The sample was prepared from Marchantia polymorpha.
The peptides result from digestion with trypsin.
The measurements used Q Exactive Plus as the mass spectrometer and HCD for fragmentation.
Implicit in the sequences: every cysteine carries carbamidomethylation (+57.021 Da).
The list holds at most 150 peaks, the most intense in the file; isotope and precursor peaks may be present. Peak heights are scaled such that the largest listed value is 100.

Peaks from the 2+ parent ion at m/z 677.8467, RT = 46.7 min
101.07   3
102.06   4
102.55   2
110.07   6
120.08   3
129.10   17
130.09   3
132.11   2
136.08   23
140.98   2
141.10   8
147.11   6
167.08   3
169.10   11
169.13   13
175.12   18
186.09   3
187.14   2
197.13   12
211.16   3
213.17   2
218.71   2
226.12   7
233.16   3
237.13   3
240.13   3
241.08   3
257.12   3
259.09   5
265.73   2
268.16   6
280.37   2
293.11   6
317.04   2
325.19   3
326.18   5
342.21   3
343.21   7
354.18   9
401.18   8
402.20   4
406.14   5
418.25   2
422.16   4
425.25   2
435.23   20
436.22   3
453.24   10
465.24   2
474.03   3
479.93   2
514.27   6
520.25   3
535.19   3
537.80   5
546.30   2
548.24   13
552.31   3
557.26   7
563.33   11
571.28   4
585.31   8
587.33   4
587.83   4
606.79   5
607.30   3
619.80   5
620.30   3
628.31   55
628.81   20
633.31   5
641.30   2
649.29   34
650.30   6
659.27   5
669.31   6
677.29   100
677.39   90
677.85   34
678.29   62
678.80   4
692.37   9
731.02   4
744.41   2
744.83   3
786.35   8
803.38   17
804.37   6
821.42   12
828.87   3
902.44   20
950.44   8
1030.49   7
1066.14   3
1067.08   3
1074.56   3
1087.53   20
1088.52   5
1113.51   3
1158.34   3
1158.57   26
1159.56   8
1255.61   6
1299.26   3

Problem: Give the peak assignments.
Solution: 175.12 is y1+, 343.21 is y3+, 514.27 is y5+, 585.31 is y6+, 803.38 is y7+, 902.44 is y8+, 1030.49 is y9+, 1087.53 is y10+, 1158.57 is y11+, 1255.61 is y12+, 628.31 is y12++, 197.13 is b2+, 268.16 is b3+, 325.19 is b4+, 453.24 is b5+, 552.31 is b6+, 326.18 is y3-NH3+, 786.35 is y7-NH3+, 571.28 is y11-NH3++, 619.80 is y12-NH3++, 435.23 is b5-H2O+, 436.22 is b5-NH3+, 169.13 is a2+, 425.25 is a5+, 677.85 is precursor++, 141.10 is int PA-CO, 169.10 is int PA, 186.09 is int GQ, 226.12 is int PAG, 257.12 is int AGQ, 354.18 is int PAGQ, 101.07 is Imm-Q, 620.30 is y12-NH3++ M+1, 628.81 is y12++ M+1

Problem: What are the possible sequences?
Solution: VPAGQVW[+31.9898]AGNPAR (90%)

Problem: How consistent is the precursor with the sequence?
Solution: The deviation from the calculated m/z of 677.8467 is -0.1 ppm.

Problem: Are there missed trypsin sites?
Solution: It has none.